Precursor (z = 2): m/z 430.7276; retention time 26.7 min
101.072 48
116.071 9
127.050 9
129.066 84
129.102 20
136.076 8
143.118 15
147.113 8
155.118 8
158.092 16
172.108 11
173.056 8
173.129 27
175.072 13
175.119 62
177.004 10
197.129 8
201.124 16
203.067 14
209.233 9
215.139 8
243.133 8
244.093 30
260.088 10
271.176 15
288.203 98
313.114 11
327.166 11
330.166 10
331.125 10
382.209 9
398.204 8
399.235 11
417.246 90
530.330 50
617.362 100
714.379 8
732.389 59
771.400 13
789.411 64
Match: AGDSIEIR (99%)
Precursor neutral mass: 859.441 Da; Order not shown by the fragments: none
Explained peaks:
101.072 48 a2
116.071 9 n/a
127.050 9 n/a
129.066 84 b2
129.102 20 n/a
136.076 8 n/a
143.118 15 n/a
147.113 8 n/a
155.118 8 n/a
158.092 16 y1-NH3
172.108 11 n/a
173.056 8 int(GD)
173.129 27 int(SI-CO)
175.072 13 int(DS-CO)
175.119 62 y1
177.004 10 n/a
197.129 8 n/a
201.124 16 int(SI)
203.067 14 int(DS)
209.233 9 n/a
215.139 8 int(IE-CO)
243.133 8 int(IE)
244.093 30 b3
260.088 10 int(GDS)
271.176 15 y2-NH3
288.203 98 y2
313.114 11 b4-H2O
327.166 11 n/a
330.166 10 int(SIE)
331.125 10 b4
382.209 9 n/a
398.204 8 n/a
399.235 11 y3-H2O
417.246 90 y3
530.330 50 y4
617.362 100 y5
714.379 8 y6-H2O
732.389 59 y6
771.400 13 y7-H2O
789.411 64 y7

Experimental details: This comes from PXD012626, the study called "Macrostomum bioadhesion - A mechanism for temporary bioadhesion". Species sampled: Macrostomum lignano. Recorded for this sample: strain: DV1. Protease: trypsin. Fragmentation by HCD; spectra measured on Q Exactive.